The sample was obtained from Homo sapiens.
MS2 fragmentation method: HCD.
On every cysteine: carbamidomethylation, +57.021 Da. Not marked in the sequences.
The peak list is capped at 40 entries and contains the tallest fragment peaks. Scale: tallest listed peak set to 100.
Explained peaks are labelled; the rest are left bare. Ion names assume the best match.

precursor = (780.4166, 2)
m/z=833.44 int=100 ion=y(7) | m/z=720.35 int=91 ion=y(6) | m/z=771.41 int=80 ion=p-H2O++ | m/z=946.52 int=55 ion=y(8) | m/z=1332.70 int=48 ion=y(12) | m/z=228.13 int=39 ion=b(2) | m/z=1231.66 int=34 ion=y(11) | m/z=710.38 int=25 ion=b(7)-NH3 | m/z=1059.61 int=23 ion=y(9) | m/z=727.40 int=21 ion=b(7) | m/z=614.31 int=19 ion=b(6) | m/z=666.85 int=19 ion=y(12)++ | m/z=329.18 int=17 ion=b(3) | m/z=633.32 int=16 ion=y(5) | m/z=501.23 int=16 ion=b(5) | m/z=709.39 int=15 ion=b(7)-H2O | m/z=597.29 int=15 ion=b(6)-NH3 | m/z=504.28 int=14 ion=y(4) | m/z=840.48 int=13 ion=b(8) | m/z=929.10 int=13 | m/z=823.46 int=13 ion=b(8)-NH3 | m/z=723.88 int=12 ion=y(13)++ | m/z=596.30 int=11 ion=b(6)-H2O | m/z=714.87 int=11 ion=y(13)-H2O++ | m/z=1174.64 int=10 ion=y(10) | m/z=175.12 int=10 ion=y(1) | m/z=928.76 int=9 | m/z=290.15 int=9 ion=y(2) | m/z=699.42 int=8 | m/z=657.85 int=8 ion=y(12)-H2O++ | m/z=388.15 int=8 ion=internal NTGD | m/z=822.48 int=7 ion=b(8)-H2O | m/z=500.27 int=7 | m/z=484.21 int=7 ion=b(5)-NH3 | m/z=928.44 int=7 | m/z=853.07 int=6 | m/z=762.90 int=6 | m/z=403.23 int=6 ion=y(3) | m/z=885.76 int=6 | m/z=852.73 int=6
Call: INTGDLLLSETLDR, 99%
Modified residues: none
Elemental formula: C66H114N18O25
Monoisotopic mass: 1558.8203 Da
Explained intensity: 92%
Backbone bonds with an ion: 13 of 13
Protein match: Protocadherin beta-11 (PCDHB11, Q9Y5F2)
Organism: Homo sapiens
Order not shown by the fragments: none